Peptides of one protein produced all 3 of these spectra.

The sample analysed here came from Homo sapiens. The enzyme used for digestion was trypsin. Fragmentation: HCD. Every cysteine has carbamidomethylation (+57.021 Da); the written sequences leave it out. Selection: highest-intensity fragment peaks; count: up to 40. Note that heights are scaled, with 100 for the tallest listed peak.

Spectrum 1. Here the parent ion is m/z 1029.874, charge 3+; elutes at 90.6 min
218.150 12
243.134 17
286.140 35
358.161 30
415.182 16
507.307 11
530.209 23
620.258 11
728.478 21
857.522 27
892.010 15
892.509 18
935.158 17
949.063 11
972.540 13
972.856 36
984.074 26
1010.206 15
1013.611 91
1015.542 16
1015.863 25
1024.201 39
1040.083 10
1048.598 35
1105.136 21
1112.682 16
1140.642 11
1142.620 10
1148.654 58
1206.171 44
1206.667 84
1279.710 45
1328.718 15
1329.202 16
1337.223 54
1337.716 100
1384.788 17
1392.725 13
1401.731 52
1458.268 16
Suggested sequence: [Carbamyl]-EIEDFDSLEALRLEGNTVGVEAARVIAK, probability 99%
What each peak is:
* 218.150 = y2
* 243.134 = int. IE
* 286.140 = b2
* 358.161 = int. IED
* 415.182 = b3
* 507.307 = y10^2+
* 530.209 = b4
* 728.478 = y7
* 857.522 = y8
* 892.010 = y17^2+
* 892.509 = y17^2+ isotope
* 984.074 = y19^2+
* 1013.611 = y10
* 1024.201 = precursor-NH3^3+
* 1040.083 = y20-NH3^2+
* 1048.598 = y20^2+
* 1105.136 = y21^2+
* 1112.682 = y11
* 1148.654 = y22^2+
* 1206.171 = y23^2+
* 1206.667 = y23^2+ isotope
* 1279.710 = y24^2+
* 1328.718 = y25-NH3^2+
* 1337.223 = y25^2+
* 1337.716 = y25^2+ isotope
* 1384.788 = y14
* 1392.725 = y26-H2O^2+
* 1401.731 = y26^2+
* 1458.268 = y27^2+

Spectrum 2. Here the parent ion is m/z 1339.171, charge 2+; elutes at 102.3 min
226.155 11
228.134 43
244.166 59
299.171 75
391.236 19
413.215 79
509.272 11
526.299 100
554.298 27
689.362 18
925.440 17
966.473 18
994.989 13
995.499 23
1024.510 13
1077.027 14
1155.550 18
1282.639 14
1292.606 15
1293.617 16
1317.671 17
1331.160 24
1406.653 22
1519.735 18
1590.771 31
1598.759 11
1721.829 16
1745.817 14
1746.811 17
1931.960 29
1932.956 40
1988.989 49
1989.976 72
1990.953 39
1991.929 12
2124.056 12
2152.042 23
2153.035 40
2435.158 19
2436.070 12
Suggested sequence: [Carbamyl]-AIANLYGPLMALNHMVQQDYFPK, probability 99%
What each peak is:
* 226.155 = y2-H2O
* 228.134 = b2
* 244.166 = y2
* 299.171 = b3
* 391.236 = y3
* 413.215 = b4
* 509.272 = b5-NH3
* 526.299 = b5
* 554.298 = y4
* 689.362 = b6
* 925.440 = y7
* 966.473 = y16^2+
* 994.989 = y17^2+
* 995.499 = y17^2+ isotope
* 1024.510 = y8
* 1155.550 = y9
* 1292.606 = y10
* 1293.617 = y10 isotope
* 1406.653 = y11
* 1519.735 = y12
* 1590.771 = y13
* 1721.829 = y14
* 1931.960 = y16
* 1932.956 = y16 isotope
* 1988.989 = y17
* 1989.976 = y17 isotope
* 2124.056 = b19
* 2152.042 = y18
* 2153.035 = y18 isotope

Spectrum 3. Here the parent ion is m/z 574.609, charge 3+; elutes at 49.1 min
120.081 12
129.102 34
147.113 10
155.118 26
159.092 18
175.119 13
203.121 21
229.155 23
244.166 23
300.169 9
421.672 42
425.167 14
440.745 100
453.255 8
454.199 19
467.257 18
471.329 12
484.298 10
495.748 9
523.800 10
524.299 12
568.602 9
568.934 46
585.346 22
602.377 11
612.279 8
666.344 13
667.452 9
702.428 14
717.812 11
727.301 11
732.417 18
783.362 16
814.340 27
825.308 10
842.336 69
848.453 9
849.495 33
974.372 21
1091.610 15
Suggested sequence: RCHWSDMFTGRLR, probability 99%
What each peak is:
* 120.081 = immonium F
* 159.092 = immonium W
* 175.119 = y1
* 421.672 = b6^2+
* 440.745 = y7^2+
* 454.199 = b3
* 484.298 = y4-NH3
* 568.602 = precursor-H2O^3+
* 568.934 = precursor-NH3^3+
* 585.346 = y5-NH3
* 602.377 = y5
* 717.812 = b11^2+
* 732.417 = y6-NH3
* 783.362 = y12^2+
* 814.340 = a6
* 825.308 = b6-NH3
* 842.336 = b6

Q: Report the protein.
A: Ran GTPase-activating protein 1 (RANGAP1, P46060).

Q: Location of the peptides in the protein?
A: EIEDFDSLEALRLEGNTVGVEAARVIAK (44-71), RCHWSDMFTGRLR (81-93), AIANLYGPLMALNHMVQQDYFPK (531-553).

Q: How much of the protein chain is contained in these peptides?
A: 64 of 587 residues covered (11%).